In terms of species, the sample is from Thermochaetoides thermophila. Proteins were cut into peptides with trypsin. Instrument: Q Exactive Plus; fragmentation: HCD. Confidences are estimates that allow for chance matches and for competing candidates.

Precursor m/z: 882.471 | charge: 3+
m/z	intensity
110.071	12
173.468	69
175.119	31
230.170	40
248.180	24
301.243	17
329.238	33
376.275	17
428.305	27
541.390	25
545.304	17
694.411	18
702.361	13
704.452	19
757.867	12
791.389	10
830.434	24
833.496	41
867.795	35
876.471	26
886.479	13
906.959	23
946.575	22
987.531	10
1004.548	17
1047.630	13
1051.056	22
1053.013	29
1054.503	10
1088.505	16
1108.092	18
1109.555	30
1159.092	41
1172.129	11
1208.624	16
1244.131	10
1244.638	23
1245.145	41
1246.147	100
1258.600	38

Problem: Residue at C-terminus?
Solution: R, arginine.

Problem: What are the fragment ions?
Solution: 175.12 y1, 545.30 y4, 1258.60 y11, 906.96 y16 2+, 1053.01 y18 2+, 1109.56 y19 2+, 1159.09 y20 2+, 329.24 b1, 428.31 b2, 541.39 b3, 704.45 b4, 833.50 b5, 946.58 b6, 1047.63 b7, 694.41 b10 2+, 1051.06 b17 2+, 791.39 y14-NH3 2+, 301.24 a1, 876.47 parent-H2O 3+, 230.17 tag ion

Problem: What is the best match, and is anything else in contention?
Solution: [+229.1629]-VVLYELTPSRPTNTGNELQER (0.99)

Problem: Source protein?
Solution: Uncharacterized protein (CTHT_0025230, G0S5X1, Chaetomium thermophilum), residues 1000 to 1020.

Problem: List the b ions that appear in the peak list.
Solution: b1, b2, b3, b4, b5, b6, b7, b10 and b17.

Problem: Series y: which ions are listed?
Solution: y1, y4, y11, y16, y18, y19 and y20.

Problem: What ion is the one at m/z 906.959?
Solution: m/z 906.959 is identified as y16 2+, representing the last 16 residues (LTPSRPTNTGNELQER), charge 2+.